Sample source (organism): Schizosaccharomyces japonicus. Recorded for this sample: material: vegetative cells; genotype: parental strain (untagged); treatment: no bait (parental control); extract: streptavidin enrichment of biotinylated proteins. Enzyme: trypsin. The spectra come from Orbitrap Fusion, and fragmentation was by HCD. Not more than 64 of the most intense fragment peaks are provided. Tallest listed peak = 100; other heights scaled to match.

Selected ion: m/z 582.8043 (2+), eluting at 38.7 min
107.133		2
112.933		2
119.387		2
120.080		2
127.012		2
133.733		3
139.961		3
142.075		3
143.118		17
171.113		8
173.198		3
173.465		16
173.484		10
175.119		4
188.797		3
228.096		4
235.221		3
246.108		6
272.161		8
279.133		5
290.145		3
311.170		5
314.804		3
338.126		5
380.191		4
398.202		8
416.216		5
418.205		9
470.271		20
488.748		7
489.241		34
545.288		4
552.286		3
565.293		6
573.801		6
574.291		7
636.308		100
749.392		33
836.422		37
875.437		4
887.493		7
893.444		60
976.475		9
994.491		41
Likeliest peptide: GLTGSIFAQDR (99%)
Error: +0.5 ppm; Explained intensity: 80%; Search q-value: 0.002; Protein match: Multifunctional fusion protein (put2, B6K1X2); Protein positions: 462-472; Neutral mass: 1163.594 Da; Stretches of unproven order: G1-L2
Ions assigned: 120.080 F immonium; 143.118 a2; 171.113 b2; 175.119 y1; 228.096 TGS-H2O internal; 246.108 TGS internal; 272.161 b3; 290.145 y2; 311.170 b4-H2O; 398.202 b5-H2O; 416.216 b5; 418.205 y3; 488.748 y9-H2O++; 489.241 y4; 545.288 y10-H2O++; 573.801 precursor-H2O++; 574.291 precursor-NH3++; 636.308 y5; 749.392 y6; 836.422 y7; 875.437 y8-H2O; 893.444 y8; 976.475 y9-H2O; 994.491 y9